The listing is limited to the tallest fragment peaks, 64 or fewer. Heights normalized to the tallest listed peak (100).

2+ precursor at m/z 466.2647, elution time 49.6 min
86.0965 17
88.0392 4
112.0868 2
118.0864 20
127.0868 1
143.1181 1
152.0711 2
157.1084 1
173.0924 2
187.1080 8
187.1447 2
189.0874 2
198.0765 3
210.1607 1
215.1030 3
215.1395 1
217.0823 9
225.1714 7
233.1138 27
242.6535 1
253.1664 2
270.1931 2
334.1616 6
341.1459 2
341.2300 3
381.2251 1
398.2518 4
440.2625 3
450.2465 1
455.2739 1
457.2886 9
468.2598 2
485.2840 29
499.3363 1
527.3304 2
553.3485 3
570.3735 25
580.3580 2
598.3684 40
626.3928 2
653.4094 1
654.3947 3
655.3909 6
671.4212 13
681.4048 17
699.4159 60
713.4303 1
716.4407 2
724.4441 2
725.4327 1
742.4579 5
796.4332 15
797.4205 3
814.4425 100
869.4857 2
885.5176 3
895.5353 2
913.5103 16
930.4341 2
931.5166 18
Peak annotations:
86.0965 → Imm-L/I
88.0392 → Imm-D
112.0868 → Imm-R-NH3
118.0864 → y1
187.1447 → LT-CO internal
189.0874 → TD-CO internal
215.1030 → y2-H2O
215.1395 → LT internal
217.0823 → TD internal
233.1138 → y2
253.1664 → b2-NH3
270.1931 → b2
334.1616 → y3
341.2300 → b3
381.2251 → b4-NH3
398.2518 → b4
457.2886 → a5
468.2598 → b5-NH3
485.2840 → b5
570.3735 → a6
580.3580 → b6-H2O
598.3684 → b6
671.4212 → a7
681.4048 → b7-H2O
699.4159 → b7
796.4332 → b8-H2O
797.4205 → b8-NH3
814.4425 → b8
931.5166 → p
Peptide: RLAGSLTDV (99%)
Error: +1.5 ppm; Protein: Small G protein signaling modulator 3 (SGSM3, Q96HU1); Protein positions: 356-364; Species: Homo sapiens; Measured neutral mass: 930.515 Da; Order not shown by the fragments: R1-L2

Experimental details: Sample organism: Homo sapiens. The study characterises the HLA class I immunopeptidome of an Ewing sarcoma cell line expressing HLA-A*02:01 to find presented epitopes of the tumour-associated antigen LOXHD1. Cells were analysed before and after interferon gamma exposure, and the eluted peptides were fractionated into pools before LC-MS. Sample details: run type: fraction series; strain: SK-N-MC expressing HLA-A*02:01; material: cells; health: Ewing sarcoma; treatment: untreated; extract: HLA class I peptides (bb7.2 immunoprecipitation); fraction: 7. Enzyme field: none; sample not digested. Measured on Orbitrap Fusion.